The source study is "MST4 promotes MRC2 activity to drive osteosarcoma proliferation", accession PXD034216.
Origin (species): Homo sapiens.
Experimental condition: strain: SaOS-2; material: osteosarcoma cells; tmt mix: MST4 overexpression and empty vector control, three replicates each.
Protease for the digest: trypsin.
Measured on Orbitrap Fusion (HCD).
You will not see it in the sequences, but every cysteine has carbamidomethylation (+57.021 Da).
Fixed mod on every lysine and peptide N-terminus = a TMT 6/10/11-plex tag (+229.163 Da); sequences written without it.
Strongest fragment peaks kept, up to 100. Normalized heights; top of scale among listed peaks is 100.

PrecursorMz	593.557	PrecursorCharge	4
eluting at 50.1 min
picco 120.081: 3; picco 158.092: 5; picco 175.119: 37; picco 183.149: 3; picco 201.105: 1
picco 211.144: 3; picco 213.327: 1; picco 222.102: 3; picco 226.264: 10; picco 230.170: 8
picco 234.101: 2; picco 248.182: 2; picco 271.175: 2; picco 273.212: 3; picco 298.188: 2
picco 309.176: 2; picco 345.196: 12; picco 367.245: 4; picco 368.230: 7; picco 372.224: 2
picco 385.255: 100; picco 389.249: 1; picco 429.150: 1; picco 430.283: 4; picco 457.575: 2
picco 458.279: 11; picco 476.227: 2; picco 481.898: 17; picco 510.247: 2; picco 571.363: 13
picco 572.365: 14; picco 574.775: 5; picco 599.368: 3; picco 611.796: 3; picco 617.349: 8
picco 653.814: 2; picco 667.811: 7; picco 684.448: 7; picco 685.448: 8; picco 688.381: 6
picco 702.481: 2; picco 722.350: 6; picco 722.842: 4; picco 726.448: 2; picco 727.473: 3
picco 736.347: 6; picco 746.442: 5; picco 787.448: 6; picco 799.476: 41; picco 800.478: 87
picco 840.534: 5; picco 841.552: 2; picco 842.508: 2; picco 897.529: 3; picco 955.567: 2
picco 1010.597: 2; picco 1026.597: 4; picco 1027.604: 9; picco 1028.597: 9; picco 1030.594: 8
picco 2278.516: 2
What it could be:
#1 YEPERDEWHLVAPMLTR, probability 98%
Molecular formula: C104[13C]4H164N27[15N]O30S; Monoisotopic mass: 2370.1993 Da; Share of listed intensity explained: 18%; Cleavages seen: 9 of 16; Protein: Kelch-like ECH-associated protein 1 (KEAP1, Q14145); Taxon: Homo sapiens; Residues the ladder does not order: Y1-D6, P13-M14, L15-T16
Fragment annotation: 158.092 (y1-17), 175.119 (y1), 230.170 (tag ion), 309.176 (y5^2), 372.224 (y3-17), 389.249 (y3), 510.247 (b6^2), 574.775 (b7^2), 617.349 (y5), 667.811 (b8^2), 688.381 (y6), 736.347 (b9^2), 787.448 (y7)